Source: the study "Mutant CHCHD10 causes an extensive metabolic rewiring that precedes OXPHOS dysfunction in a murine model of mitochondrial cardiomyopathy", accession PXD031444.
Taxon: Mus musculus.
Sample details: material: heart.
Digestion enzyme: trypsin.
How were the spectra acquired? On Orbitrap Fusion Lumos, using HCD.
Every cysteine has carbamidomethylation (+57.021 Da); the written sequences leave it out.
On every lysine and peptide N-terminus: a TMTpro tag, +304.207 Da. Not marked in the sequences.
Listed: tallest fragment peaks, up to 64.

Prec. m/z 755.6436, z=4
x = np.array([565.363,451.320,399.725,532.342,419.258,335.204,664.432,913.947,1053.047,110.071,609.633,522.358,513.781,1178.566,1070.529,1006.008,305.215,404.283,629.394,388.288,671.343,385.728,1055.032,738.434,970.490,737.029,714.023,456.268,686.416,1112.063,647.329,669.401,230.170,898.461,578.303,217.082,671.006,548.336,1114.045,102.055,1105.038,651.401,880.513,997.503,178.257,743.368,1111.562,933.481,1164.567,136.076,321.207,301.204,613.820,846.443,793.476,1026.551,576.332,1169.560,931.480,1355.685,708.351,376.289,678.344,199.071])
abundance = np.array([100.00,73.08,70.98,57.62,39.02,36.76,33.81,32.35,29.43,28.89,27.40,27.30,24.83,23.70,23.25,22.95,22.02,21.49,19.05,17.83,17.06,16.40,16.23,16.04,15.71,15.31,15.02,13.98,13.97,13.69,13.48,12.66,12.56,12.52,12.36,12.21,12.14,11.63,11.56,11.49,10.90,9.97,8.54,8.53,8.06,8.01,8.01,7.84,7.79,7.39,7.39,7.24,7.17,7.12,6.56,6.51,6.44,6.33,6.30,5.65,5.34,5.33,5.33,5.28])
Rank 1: VQHELDEAEERADIAESQ[Deamidated]VNK
Probability correct: 0.99
Theoretical neutral mass: 3018.5391 Da
Cleavages seen: 17 of 20
Residues whose order the peaks leave open: E10-D13
Peaks accounted for: y1 at 451.320; y2 at 565.363; y3 at 664.432; y4 at 793.476; y5 at 880.513; y15++ at 997.503; y17++ at 1111.562; b1 at 404.283; b2 at 532.342; b3 at 669.401; b3++ at 335.204; b4++ at 399.725; b5++ at 456.268; b6 at 1026.551; b6++ at 513.781; b7++ at 578.303; b8++ at 613.820; b9 at 1355.685; b9++ at 678.344; b13++ at 913.947; b13+++ at 609.633; b14++ at 970.490; b14+++ at 647.329; b15++ at 1006.008; b15+++ at 671.006; b16++ at 1070.529; b16+++ at 714.023; b17++ at 1114.045; b18++ at 1178.566; y2-NH3 at 548.336; b17-H2O++ at 1105.038; b18-H2O++ at 1169.560; a1 at 376.289; int ES-H2O at 199.071; int ES at 217.082; imm. E at 102.055; imm. H at 110.071; tag ion at 305.215; b15+++ isotope at 671.343; y17++ isotope at 1112.063